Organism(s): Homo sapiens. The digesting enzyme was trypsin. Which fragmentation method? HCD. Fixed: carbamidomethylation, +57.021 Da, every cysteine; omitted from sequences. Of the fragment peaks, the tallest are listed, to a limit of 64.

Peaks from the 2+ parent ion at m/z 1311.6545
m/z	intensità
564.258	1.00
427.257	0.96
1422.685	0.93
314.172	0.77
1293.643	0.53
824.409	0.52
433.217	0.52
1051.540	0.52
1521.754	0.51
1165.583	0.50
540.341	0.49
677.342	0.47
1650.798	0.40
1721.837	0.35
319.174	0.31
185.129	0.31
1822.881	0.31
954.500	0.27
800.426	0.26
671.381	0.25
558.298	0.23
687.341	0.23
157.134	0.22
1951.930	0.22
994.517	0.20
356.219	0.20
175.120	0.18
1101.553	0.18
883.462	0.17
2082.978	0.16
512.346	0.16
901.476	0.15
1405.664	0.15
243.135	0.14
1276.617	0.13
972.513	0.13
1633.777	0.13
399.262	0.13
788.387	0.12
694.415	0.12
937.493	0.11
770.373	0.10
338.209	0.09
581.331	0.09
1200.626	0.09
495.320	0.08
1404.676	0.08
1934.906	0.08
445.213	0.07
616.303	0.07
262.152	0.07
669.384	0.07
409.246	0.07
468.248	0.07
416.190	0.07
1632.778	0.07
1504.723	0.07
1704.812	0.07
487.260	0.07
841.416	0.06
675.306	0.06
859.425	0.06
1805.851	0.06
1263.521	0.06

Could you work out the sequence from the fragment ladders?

The neutral mass calculated from the precursor m/z 1311.6545 and charge 2+ is 2621.294 Da.

y-ion ladder, read starting at the C-terminus, from H2O plus a proton (19.018):
y1 175.120: +156.102 = R
y2 262.152: +87.032 = S
y3 319.174: +57.022 = G
y4 433.217: +114.043 = N
y5 564.258: +131.041 = M
y6 677.342: +113.084 = L/I
y7 824.409: +147.067 = F
y8 937.493: +113.084 = L/I
y9 994.517: +57.024 = G
y10 1051.540: +57.023 = G
y11 1165.583: +114.043 = N
y12 1293.643: +128.060 = Q
y13 1422.685: +129.042 = E
y14 1521.754: +99.069 = V
y15 1650.798: +129.044 = E
y16 1721.837: +71.039 = A
y17 1822.881: +101.044 = T
y18 1951.930: +129.049 = E
y19 2082.978: +131.048 = M
Delta (MH+ - last y): 539.32 = a gap (residues unknown)

b series | from N-terminus | start H+ (1.007):
b2 185.129: +184.122 = possibly A + L/I (order not shown)
b3 314.172: +129.043 = E
b4 427.257: +113.085 = L/I
b5 540.341: +113.084 = L/I
b6 671.381: +131.040 = M
b7 800.426: +129.045 = E
b8 901.476: +101.050 = T
b9 972.513: +71.037 = A
b10 1101.553: +129.040 = E
b11 1200.626: +99.073 = V

Together the steps give (184.122 Da)ELLMETAEVEQNGGLFLMNGSR, with each open stretch written as its mass. Mass does not tell L from I, so L stands for either.

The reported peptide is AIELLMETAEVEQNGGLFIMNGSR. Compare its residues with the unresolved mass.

184.122: AI, 184.121 by calculation
Its calculated mass is 2621.283 Da, and the precursor gives 2621.294.

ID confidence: near certain
Assignments:
m/z 175.120: y1
m/z 262.152: y2
m/z 319.174: y3
m/z 433.217: y4
m/z 564.258: y5
m/z 677.342: y6
m/z 824.409: y7
m/z 937.493: y8
m/z 994.517: y9
m/z 1051.540: y10
m/z 1165.583: y11
m/z 1293.643: y12
m/z 1422.685: y13
m/z 1521.754: y14
m/z 1650.798: y15
m/z 1721.837: y16
m/z 1822.881: y17
m/z 1951.930: y18
m/z 2082.978: y19
m/z 185.129: b2
m/z 314.172: b3
m/z 427.257: b4
m/z 540.341: b5
m/z 671.381: b6
m/z 800.426: b7
m/z 901.476: b8
m/z 972.513: b9
m/z 1101.553: b10
m/z 1200.626: b11
m/z 416.190: y4-NH3
m/z 1276.617: y12-NH3
m/z 1404.676: y13-H2O
m/z 1405.664: y13-NH3
m/z 1504.723: y14-NH3
m/z 1632.778: y15-H2O
m/z 1633.777: y15-NH3
m/z 1704.812: y16-NH3
m/z 1805.851: y17-NH3
m/z 1934.906: y18-NH3
m/z 409.246: b4-H2O
m/z 883.462: b8-H2O
m/z 954.500: b9-H2O
m/z 157.134: a2
m/z 399.262: a4
m/z 512.346: a5
m/z 243.135: IE internal
m/z 338.209: IEL-H2O internal
m/z 356.219: IEL internal
m/z 487.260: ELLM internal